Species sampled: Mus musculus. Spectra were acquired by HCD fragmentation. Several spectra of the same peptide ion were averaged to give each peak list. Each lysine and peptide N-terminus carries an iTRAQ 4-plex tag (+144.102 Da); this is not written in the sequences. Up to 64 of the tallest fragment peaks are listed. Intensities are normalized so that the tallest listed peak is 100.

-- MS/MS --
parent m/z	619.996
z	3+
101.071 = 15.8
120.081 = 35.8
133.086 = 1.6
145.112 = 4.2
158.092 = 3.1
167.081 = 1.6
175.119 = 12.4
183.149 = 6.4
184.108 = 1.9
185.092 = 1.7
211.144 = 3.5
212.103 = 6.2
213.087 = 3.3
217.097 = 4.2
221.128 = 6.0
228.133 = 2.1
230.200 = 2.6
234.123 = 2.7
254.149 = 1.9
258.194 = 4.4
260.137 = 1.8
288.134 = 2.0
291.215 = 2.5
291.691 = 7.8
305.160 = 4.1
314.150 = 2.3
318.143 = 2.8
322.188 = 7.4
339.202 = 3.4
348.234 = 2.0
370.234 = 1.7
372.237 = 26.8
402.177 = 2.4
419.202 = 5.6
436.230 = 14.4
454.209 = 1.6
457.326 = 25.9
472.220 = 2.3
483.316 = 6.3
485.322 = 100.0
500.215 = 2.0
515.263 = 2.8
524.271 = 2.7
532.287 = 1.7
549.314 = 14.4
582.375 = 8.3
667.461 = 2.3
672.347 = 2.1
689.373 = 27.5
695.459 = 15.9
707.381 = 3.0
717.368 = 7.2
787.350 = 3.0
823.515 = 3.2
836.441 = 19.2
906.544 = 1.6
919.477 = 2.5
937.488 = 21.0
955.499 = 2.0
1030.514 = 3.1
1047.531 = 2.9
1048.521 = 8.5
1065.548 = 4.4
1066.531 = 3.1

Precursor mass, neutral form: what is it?
Using (m/z − 1.00728) × 3, the mass is 1856.966 Da.

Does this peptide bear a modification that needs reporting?
Yes, the peptide carries phosphorylation on S9.

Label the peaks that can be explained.
y1 +R = 175.119 | y2 +F = 322.188 | y3 +N = 436.230 | y4 +L = 549.314 | y6 +S[Phospho]A = 787.350 | b1 +I = 258.194 | b2 +N = 372.237 | b3 +L = 485.322 | b4 +P = 582.375 | b5 +I = 695.459 | b6 +Q = 823.515 | y1-NH3 = 158.092 | y2-NH3 = 305.160 | y3-NH3 = 419.202 | y4-NH3 = 532.287 | y6-H3PO4 = 689.373 | y7-H3PO4 = 836.441 | y8-H3PO4 = 937.488 | y9-H3PO4 = 1065.548 | b7-H2O = 906.544 | a1 = 230.200 | a3 = 457.326 | a5 = 667.461 | internal LP-CO = 183.149 | internal LP = 211.144 | internal NL = 228.133 | internal PIQ = 339.202 | imm(Q) = 101.071 | imm(F) = 120.081 | whole tag = 145.112

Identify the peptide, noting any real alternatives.
INLPIQTFS[Phospho]ALNFR (secure)

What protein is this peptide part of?
Desmin (Des, P31001), residues 415 to 428.